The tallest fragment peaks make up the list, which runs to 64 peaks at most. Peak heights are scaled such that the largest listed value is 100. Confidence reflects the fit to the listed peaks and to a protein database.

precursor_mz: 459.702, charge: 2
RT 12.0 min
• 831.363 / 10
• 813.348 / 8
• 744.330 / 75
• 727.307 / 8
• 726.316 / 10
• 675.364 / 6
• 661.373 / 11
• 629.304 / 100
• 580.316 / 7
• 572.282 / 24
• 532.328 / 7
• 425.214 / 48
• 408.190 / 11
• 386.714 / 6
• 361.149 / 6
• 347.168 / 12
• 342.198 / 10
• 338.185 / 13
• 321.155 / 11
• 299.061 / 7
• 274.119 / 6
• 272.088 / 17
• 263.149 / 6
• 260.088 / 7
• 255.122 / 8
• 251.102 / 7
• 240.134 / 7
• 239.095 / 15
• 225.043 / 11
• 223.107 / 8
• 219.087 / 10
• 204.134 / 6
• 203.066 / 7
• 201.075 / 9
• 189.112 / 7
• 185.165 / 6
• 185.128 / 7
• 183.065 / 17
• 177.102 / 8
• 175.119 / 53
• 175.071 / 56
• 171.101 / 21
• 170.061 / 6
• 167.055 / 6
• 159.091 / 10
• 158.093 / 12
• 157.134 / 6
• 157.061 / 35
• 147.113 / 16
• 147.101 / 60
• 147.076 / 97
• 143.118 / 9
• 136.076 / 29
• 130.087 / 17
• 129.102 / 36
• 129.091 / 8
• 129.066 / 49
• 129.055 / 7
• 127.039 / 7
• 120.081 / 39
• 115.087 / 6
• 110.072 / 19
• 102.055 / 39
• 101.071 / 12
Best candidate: SSDGFSYR 99%
Modifications: none
Share of listed intensity explained: 56%
Bonds covered: 7 of 7
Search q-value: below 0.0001
Neutral mass: 917.389 Da
Order taken from the database: none
Peak assignments:
ion	m/z
y5	629.30
a2	147.08
y6	744.33
b2	175.07
y1	175.12
y3	425.21
imm. F	120.08
b2-H2O	157.06
imm. Y	136.08
y4	572.28
b3-H2O	272.09
y2	338.19
y1-NH3	158.09
y3-NH3	408.19
y2-NH3	321.16
y7	831.36
y6-H2O	726.32
y6-NH3	727.31
y7-H2O	813.35
int. SY-CO	223.11
int. SD	203.07
int. SDG	260.09
int. SY	251.10

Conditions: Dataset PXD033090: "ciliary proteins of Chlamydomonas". This sample is of Chlamydomonas reinhardtii origin. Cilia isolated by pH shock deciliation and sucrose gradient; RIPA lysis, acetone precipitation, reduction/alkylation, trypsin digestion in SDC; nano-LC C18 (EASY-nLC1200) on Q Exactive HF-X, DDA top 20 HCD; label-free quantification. Conditions of this sample: strain: 21gr (CC-1690, mt+); genotype: wild type; material: cilia. Proteolytic enzyme: trypsin. Ions fragmented via HCD.